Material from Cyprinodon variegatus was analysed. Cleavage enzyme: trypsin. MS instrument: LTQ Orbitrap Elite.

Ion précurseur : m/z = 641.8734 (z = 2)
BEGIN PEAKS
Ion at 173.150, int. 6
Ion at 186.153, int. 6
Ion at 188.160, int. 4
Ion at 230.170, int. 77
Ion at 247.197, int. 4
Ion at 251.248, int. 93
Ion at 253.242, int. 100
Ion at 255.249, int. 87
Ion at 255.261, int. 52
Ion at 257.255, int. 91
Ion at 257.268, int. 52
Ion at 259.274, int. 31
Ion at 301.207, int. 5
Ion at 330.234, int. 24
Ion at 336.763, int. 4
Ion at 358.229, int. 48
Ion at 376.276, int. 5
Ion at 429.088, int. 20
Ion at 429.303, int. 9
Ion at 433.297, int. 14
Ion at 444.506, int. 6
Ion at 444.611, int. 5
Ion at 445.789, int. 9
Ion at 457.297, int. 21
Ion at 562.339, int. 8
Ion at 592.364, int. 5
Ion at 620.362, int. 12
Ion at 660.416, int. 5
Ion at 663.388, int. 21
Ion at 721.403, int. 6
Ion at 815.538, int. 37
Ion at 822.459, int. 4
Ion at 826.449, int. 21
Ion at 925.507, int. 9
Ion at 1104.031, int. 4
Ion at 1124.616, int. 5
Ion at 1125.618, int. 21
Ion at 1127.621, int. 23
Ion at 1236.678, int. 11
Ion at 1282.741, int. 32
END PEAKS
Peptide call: (tmt)-QVYTEGK(tmt), probability 99%
Monoisotopic mass: 1281.7334 Da; Precursor mass error: -0.9 ppm; Matched intensity: 30%; Bond coverage: 6 of 6; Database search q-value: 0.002; Peptide ends: one end was not made by the enzyme; Residues the ladder does not order: none
Fragment assignments: 376.276 [y_1] | 433.297 [y_2] | 562.339 [y_3] | 663.388 [y_4] | 826.449 [y_5] | 358.229 [b_1] | 457.297 [b_2] | 620.362 [b_3] | 721.403 [b_4] | 330.234 [a_1] | 429.303 [a_2] | 592.364 [a_3] | 1282.741 [prec] | 230.170 [intact tag]